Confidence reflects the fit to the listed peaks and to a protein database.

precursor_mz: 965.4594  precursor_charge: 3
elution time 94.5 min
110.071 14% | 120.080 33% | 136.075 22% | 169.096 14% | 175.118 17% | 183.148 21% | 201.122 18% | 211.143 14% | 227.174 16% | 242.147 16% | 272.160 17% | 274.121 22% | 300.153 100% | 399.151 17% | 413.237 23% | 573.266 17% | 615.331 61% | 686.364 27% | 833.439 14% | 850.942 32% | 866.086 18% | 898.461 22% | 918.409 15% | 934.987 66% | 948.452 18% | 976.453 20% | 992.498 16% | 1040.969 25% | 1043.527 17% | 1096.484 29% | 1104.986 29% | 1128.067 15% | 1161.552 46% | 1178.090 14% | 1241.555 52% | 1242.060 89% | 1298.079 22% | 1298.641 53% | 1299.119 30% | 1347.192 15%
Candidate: ADILC(+57.02)LQEVQSDHFEEFFAPELEK
Confidence: 90%
Modified residues: carbamidomethylation on C5 | Formula: C130H192N30O43S | Calculated monoisotopic mass: 2893.3480 Da | Error: +2.9 ppm | Explained intensity: 60% | Backbone bonds with an ion: 8 of 23 | Order not shown by the fragments: A1-I3, L6-Q7, V9-F17, P20-K24
Annotation: b3+ 300.153, y20++ isotope 1242.060, y5+ 615.331, y20++ 1241.555, y19++ 1161.552, Imm-F 120.080, b18++ 1104.986, b18-NH3++ 1096.484, y6+ 686.364, y17++ 1040.969, b4+ 413.237, int. LC(+57.02) 274.121, y16++ 976.453, b5+ 573.266, a3+ 272.160, int. LQ 242.147, int. IL 227.174, y15-NH3++ 918.409, y7+ 833.439, Imm-H 110.071, int. AP 169.096

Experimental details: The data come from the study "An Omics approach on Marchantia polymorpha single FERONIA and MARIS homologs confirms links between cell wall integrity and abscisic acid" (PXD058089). This one is from Marchantia polymorpha. Conditions of this sample: run type: fraction series; material: thallus with rhizoids; pooled conditions: Tak-1, Tak-2, Mpfer-1, Mpmri-1; extract: strong cation exchange fractionation; fraction: SCX fraction 8. For digestion, trypsin was used. Fragment spectra were generated by HCD and measured on Q Exactive Plus.